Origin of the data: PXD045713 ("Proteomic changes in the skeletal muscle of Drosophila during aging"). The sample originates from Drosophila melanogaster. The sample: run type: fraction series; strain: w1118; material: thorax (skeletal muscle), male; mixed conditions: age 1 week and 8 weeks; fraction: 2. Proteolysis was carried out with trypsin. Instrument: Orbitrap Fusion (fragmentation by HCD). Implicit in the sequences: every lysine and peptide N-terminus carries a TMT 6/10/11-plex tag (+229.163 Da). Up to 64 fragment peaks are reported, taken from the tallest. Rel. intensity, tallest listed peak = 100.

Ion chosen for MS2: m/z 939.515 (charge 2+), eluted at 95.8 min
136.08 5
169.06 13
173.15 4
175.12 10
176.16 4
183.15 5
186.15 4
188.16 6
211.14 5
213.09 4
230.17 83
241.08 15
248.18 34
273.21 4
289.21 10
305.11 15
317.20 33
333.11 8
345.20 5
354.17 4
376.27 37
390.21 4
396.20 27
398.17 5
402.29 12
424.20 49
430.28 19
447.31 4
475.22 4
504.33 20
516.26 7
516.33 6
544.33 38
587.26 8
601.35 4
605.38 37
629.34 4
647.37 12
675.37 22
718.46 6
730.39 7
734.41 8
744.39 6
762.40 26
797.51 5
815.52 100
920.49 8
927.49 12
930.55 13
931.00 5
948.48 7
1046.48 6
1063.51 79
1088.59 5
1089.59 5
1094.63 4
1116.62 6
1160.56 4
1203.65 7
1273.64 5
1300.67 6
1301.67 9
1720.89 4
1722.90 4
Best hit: SINMSWDPITQK [0.99]
Mods: only the fixed ones
Calculated mass: 1877.0123 Da
Explained intensity: 68%
Residues the ladder does not order: none
What each peak is: 376.27 = y1, 504.33 = y2, 605.38 = y3, 718.46 = y4, 815.52 = y5, 930.55 = y6, 1116.62 = y7, 1203.65 = y8, 317.20 = b1, 430.28 = b2, 544.33 = b3, 675.37 = b4, 762.40 = b5, 948.48 = b6, 1063.51 = b7, 1160.56 = b8, 1273.64 = b9, 797.51 = y5-18, 744.39 = b5-18, 1046.48 = b7-17, 289.21 = a1, 402.29 = a2, 516.33 = a3, 647.37 = a4, 734.41 = a5, 920.49 = a6, 931.00 = precursor-17^2+, 183.15 = int PI-28, 211.14 = int PI, 213.09 = int DP, 230.17 = tag ion